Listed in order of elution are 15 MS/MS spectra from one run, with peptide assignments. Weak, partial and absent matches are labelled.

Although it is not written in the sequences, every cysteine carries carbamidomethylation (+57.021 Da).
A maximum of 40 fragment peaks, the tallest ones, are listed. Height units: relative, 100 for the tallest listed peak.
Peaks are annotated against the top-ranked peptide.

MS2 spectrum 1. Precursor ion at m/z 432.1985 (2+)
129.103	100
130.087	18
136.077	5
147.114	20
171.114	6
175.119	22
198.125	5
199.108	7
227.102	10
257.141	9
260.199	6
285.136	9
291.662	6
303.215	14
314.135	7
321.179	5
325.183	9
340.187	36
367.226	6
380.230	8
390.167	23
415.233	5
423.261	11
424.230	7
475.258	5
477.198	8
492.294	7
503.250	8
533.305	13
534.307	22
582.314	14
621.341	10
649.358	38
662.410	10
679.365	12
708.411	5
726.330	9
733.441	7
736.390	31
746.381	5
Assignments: [(147.114, "y1 +K"), (321.179, "y3 +SS"), (726.330, "y6 +FEE"), (285.136, "b2 +HF"), (129.103, "y1-H2O"), (130.087, "y1-NH3"), (257.141, "a2")]
Proposed sequence: HFEESSK, probability 45%

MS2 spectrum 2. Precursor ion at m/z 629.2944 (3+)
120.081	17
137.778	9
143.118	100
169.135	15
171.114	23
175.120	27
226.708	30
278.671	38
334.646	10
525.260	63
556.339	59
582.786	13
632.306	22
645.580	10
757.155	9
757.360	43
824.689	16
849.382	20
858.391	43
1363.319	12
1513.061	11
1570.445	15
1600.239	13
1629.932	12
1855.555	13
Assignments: [(175.120, "y1 +R"), (556.339, "y4 +PQR"), (278.671, "y4²⁺"), (525.260, "y9²⁺"), (632.306, "y11²⁺ +VD"), (757.360, "y13²⁺ +SY"), (858.391, "y15²⁺ +SD"), (171.114, "b2 +GI"), (849.382, "y15-H2O²⁺"), (143.118, "a2"), (120.081, "imm. F")]
Proposed sequence: GISDSYVDGSSFDPQRR, probability 90%

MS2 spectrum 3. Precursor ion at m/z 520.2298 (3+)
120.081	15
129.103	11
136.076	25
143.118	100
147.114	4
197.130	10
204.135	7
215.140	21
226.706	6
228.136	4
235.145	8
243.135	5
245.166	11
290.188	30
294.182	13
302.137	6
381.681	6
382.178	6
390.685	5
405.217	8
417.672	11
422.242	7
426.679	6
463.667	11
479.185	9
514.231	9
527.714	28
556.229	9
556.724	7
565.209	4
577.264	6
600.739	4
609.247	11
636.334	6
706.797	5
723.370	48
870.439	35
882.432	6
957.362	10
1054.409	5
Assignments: [(147.114, "y1 +K"), (204.135, "y2 +G"), (957.362, "y8"), (479.185, "y8²⁺"), (1054.409, "y9 +P"), (527.714, "y9²⁺"), (609.247, "y10²⁺ +Y"), (243.135, "b2 +EL"), (129.103, "y1-H2O"), (600.739, "y10-NH3²⁺"), (706.797, "y12-NH3²⁺"), (215.140, "a2"), (514.231, "prec-H2O³⁺"), (136.076, "imm. Y")]
Proposed sequence: ELVYPPDYNPEGK and a calcium ion in place of two protons (+37.947 Da), position not fixed by the fragments, probability 90%

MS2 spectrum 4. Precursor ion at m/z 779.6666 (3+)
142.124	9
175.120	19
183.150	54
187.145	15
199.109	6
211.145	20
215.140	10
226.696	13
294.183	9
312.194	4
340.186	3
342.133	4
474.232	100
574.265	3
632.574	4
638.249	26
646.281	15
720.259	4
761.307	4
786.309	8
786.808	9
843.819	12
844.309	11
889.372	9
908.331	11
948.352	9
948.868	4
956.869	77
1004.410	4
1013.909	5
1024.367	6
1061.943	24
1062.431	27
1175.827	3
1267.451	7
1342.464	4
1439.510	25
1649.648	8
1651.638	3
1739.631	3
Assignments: [(175.120, "y1 +R"), (474.232, "y4 +PSD"), (646.281, "y6 +GD"), (761.307, "y7 +D"), (889.372, "y8 +Q"), (786.309, "y14²⁺"), (843.819, "y15²⁺ +D"), (908.331, "y16²⁺ +E"), (956.869, "y17²⁺ +P"), (1061.943, "y19²⁺ +PL"), (215.140, "b2 +LT"), (312.194, "b3 +P"), (948.352, "y17-NH3²⁺"), (1004.410, "y18-H2O²⁺"), (294.183, "b3-H2O"), (187.145, "a2"), (183.150, "int PL-CO"), (199.109, "int TP"), (211.145, "int PL"), (340.186, "int LPE"), (342.133, "int PED"), (786.808, "y14²⁺+i")]
Proposed sequence: LTPLPEDNSMNVDQDGDPSDR + a sodium ion in place of a proton (+21.982 Da) (site open), probability 90%

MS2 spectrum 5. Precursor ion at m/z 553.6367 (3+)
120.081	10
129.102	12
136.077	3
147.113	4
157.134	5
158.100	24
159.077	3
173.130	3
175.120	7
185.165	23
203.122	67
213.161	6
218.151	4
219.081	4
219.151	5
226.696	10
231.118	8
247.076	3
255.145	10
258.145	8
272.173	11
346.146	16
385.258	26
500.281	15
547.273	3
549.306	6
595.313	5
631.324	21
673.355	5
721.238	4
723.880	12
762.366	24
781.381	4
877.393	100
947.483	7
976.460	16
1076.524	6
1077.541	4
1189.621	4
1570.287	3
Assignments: [(147.113, "y1 +K"), (218.151, "y2 +A"), (947.483, "y8"), (1076.524, "y9 +E"), (1189.621, "y10 +L"), (595.313, "y10²⁺"), (673.355, "y12²⁺ +GV"), (723.880, "y13²⁺ +T"), (213.161, "b2 +VI"), (129.102, "y1-H2O"), (185.165, "a2")]
Proposed sequence: VITGVLESIERDEAK, probability 90%

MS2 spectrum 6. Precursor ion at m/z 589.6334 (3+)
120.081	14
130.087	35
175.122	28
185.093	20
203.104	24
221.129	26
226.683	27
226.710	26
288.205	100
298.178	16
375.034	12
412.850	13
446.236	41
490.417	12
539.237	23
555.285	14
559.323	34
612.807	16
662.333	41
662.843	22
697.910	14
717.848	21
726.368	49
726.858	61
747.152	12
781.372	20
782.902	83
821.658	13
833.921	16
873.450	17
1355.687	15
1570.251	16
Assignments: [(175.122, "y1 +R"), (446.236, "y4 +AAE"), (559.323, "y5 +L"), (781.372, "y7 +AE(+21.98)"), (555.285, "y10²⁺ +TLN"), (612.807, "y11²⁺ +D"), (662.333, "y12²⁺ +V"), (726.368, "y13²⁺ +Q"), (782.902, "y14²⁺ +L"), (203.104, "b2 +TT"), (717.848, "y13-NH3²⁺"), (185.093, "b2-H2O"), (298.178, "b3-H2O")]
Proposed sequence: TTLQVDTLNAELAAER plus a sodium ion in place of a proton (+21.982 Da), site not determined, probability 90%

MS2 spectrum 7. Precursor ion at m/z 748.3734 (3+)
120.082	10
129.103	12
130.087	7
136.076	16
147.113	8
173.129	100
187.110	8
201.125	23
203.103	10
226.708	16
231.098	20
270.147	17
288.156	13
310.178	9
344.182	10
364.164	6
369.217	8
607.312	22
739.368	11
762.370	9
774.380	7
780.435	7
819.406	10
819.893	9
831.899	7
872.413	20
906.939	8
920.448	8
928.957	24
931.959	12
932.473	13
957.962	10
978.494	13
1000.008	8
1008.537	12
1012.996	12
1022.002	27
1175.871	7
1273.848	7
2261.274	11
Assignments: [(147.113, "y1 +K"), (310.178, "y2 +Y"), (607.312, "y5 +PEA"), (872.413, "y16²⁺"), (928.957, "y17²⁺ +L"), (978.494, "y18²⁺ +V"), (1022.002, "y19²⁺ +S"), (201.125, "b2 +SL"), (288.156, "b3 +S"), (129.103, "y1-H2O"), (130.087, "y1-NH3"), (819.893, "y15-H2O²⁺"), (920.448, "y17-NH3²⁺"), (1012.996, "y19-H2O²⁺"), (270.147, "b3-H2O"), (369.217, "b4-H2O"), (173.129, "a2"), (187.110, "int SV"), (136.076, "imm. Y")]
Proposed sequence: SLSVLSSSTIIANPDIPEAYK with a calcium ion in place of two protons (+37.947 Da) (unlocalised), probability 40%

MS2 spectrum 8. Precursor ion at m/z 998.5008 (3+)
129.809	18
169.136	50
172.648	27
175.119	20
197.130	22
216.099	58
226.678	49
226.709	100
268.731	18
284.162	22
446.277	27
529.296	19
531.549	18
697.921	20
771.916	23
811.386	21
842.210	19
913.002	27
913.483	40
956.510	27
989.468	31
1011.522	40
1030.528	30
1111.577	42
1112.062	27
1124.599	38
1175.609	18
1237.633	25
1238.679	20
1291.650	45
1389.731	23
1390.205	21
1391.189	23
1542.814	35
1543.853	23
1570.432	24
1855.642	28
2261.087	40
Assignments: [(175.119, "y1 +R"), (446.277, "y4 +GTL"), (811.386, "y7 +SYD"), (1011.522, "y9 +SL"), (1124.599, "y10 +L"), (1542.814, "y14"), (771.916, "y14²⁺"), (956.510, "y18²⁺"), (1111.577, "y20²⁺ +YF"), (1291.650, "y23²⁺ +SCL"), (216.099, "b2 +SQ"), (284.162, "int PVS")]
Proposed sequence: SQPVSCLYFSPANPAHILSLSYDGTLR, probability 90%

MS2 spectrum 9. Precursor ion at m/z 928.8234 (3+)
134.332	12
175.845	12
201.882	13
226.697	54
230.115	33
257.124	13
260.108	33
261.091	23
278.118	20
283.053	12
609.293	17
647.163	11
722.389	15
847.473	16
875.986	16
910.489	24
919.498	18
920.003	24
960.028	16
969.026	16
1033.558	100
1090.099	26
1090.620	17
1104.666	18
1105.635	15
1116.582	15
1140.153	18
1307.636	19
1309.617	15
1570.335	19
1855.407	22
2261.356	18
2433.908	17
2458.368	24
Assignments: [(278.118, "y2 +QM"), (230.115, "b2 +TQ"), (609.293, "b5 +LEH"), (722.389, "b6 +I"), (1104.666, "b9 +LLR"), (847.473, "b14²⁺"), (875.986, "b15²⁺ +G"), (919.498, "b16²⁺ +S"), (969.026, "b17²⁺ +V"), (1033.558, "b18²⁺ +E"), (1090.099, "b19²⁺ +L"), (260.108, "y2-H2O"), (261.091, "y2-NH3"), (910.489, "b16-H2O²⁺"), (960.028, "b17-H2O²⁺"), (257.124, "int QQ"), (920.003, "b16²⁺+i")]
Proposed sequence: TQLEHILLRPDTYIGSVELVTQQM, probability 90%

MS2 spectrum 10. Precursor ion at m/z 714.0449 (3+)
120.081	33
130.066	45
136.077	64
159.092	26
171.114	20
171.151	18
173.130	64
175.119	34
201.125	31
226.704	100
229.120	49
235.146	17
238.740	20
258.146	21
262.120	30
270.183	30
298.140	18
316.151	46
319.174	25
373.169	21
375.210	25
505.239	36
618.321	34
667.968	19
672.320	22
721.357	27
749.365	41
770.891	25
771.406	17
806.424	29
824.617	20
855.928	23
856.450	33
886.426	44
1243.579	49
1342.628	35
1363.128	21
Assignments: [(175.119, "y1 +R"), (319.174, "y3 +GS"), (505.239, "y5 +GE"), (618.321, "y6 +I"), (749.365, "y7 +M"), (886.426, "y8 +H"), (1243.579, "y11 +DEL"), (1342.628, "y12 +V"), (721.357, "y13²⁺ +V"), (770.891, "y14²⁺ +V"), (229.120, "b2 +ID"), (316.151, "b3 +S"), (298.140, "b3-H2O"), (201.125, "a2"), (171.114, "int LG"), (258.146, "int SLG"), (270.183, "int GLV")]
Proposed sequence: IDSLGLVVVDELHMIGEGSR as its M+1 isotope, probability 99%

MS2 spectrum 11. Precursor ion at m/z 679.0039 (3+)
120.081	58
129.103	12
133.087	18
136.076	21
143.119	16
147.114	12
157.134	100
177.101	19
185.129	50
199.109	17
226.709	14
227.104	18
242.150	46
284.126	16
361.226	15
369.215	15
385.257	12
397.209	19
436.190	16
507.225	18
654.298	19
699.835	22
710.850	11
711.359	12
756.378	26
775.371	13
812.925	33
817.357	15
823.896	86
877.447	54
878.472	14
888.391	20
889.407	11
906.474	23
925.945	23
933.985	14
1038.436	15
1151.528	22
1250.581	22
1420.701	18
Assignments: no ion series assigned
Proposed sequence: no confident match

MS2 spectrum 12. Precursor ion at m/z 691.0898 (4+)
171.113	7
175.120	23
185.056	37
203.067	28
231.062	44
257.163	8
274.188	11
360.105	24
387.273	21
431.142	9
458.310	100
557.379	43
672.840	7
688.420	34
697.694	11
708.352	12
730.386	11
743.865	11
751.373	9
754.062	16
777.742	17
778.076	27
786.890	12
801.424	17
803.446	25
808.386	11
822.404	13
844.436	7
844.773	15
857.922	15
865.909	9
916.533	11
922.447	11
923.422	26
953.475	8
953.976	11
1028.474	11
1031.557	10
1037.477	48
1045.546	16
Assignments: [(175.120, "y1 +R"), (274.188, "y2 +V"), (387.273, "y3 +I"), (458.310, "y4 +A"), (557.379, "y5 +V"), (688.420, "y6 +M"), (803.446, "y7 +D"), (916.533, "y8 +L"), (1031.557, "y9 +D"), (953.475, "y17²⁺"), (1045.546, "y19²⁺ +AL"), (730.386, "y20³⁺ +V"), (754.062, "y21³⁺ +A"), (777.742, "y22³⁺ +A"), (801.424, "y23³⁺ +A"), (844.436, "y24³⁺ +E"), (231.062, "b2 +DD"), (360.105, "b3 +E"), (431.142, "b4 +A"), (865.909, "b17²⁺"), (923.422, "b18²⁺ +D"), (1037.477, "b20²⁺ +LD"), (257.163, "y2-NH3"), (1028.474, "b20-H2O²⁺"), (203.067, "a2"), (171.113, "int AV"), (778.076, "y22³⁺+i"), (844.773, "y24³⁺+i"), (953.976, "y17²⁺+i")]
Proposed sequence: DDEAAAVALSSLIHALDDLDMVAIVR, carrying a calcium ion in place of two protons (+37.947 Da) at an undetermined site, probability 90%

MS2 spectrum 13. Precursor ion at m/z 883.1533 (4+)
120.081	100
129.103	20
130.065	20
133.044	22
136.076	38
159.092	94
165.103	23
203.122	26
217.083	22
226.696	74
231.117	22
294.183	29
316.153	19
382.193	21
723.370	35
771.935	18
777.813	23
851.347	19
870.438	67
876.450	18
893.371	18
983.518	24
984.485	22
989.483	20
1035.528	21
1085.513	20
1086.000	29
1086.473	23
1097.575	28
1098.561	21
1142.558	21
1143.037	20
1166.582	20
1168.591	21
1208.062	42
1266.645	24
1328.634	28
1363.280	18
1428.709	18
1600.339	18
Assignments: [(294.183, "y2 +FK"), (723.370, "y6"), (870.438, "y7 +F"), (983.518, "y8 +L"), (1097.575, "y9 +N"), (1168.591, "y10 +A"), (1328.634, "y11 +C"), (129.103, "y1-H2O"), (777.813, "b14-H2O²⁺"), (217.083, "int SE"), (316.153, "int SEV"), (120.081, "imm. F"), (133.044, "imm. C(cam)"), (136.076, "imm. Y"), (159.092, "imm. W")]
Proposed sequence: FQDM(+15.99)MGHGSDYSLSEVLWVCANLFSDVQFK as its M+3 isotope, probability 25%; else FQDMM(+15.99)GHGSDYSLSEVLWVCANLFSDVQFK as its M+3 isotope, probability 20%; else FQDMMGHGSDYSLSEVLW(+15.99)VCANLFSDVQFK as its M+3 isotope, probability 10%
The fragments leave the site open.

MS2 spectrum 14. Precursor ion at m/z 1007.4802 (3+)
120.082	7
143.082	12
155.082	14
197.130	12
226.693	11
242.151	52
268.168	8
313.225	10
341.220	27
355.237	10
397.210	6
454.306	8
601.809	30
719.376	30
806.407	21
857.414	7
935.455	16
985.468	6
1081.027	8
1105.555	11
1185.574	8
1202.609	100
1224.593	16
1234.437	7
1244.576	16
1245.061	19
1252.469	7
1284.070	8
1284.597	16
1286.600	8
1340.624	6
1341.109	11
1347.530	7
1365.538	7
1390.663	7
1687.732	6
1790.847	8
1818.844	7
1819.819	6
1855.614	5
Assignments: [(719.376, "y6"), (806.407, "y7 +S"), (935.455, "y8 +E"), (1105.555, "y10 +GI"), (1202.609, "y11 +P"), (601.809, "y11²⁺"), (1284.070, "y23²⁺"), (1340.624, "y24²⁺ +L"), (143.082, "b2 +AA"), (242.151, "b3 +V"), (341.220, "b4 +V"), (454.306, "b5 +L"), (1286.600, "b12"), (1818.844, "b17"), (1185.574, "y11-NH3"), (1687.732, "b16-H2O"), (313.225, "a4"), (155.082, "int PG"), (268.168, "int IPG"), (397.210, "int PGIE"), (120.082, "imm. F")]
Proposed sequence: AAVVLCMDVGFTMSNSIPGIESPFEQAK and a sodium ion in place of a proton (+21.982 Da), position not fixed by the fragments, probability 40%

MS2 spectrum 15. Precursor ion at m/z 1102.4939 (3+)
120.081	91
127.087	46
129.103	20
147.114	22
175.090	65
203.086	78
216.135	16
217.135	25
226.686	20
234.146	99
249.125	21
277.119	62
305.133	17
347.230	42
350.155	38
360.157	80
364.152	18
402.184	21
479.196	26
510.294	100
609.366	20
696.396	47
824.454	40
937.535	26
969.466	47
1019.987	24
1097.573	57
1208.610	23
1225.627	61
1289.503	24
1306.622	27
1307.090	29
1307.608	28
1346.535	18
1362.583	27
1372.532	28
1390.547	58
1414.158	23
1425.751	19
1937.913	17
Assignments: [(147.114, "y1 +K"), (234.146, "y2 +S"), (347.230, "y3 +I"), (510.294, "y4 +Y"), (609.366, "y5 +V"), (696.396, "y6 +S"), (824.454, "y7 +Q"), (937.535, "y8 +I"), (1097.573, "y9 +C"), (1225.627, "y10 +Q"), (1425.751, "y12 +SI"), (1414.158, "y24²⁺"), (203.086, "b2 +AM"), (350.155, "b3 +F"), (479.196, "b4 +E"), (1289.503, "b11"), (1390.547, "b12 +T"), (129.103, "y1-H2O"), (216.135, "y2-H2O"), (1208.610, "y10-NH3"), (1372.532, "b12-H2O"), (175.090, "a2"), (249.125, "int FE-CO"), (277.119, "int FE"), (360.157, "int PFD"), (364.152, "int FES"), (402.184, "int IQC"), (120.081, "imm. F")]
Proposed sequence: AMFESQSEDELTPFDMSIQCIQSVYISK with a sodium ion in place of a proton (+21.982 Da); the site is not settled, probability 90%

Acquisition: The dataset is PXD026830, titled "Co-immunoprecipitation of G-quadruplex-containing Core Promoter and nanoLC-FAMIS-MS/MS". Species: Homo sapiens. Sample conditions: strain: HEK293T; material: nuclear extract; extract: pull-down with biotinylated G4-containing core promoter DNA; treatment: vehicle (DMSO). Proteolysis was carried out with trypsin. Instrument used: Orbitrap Exploris 480. Fragmentation used: HCD.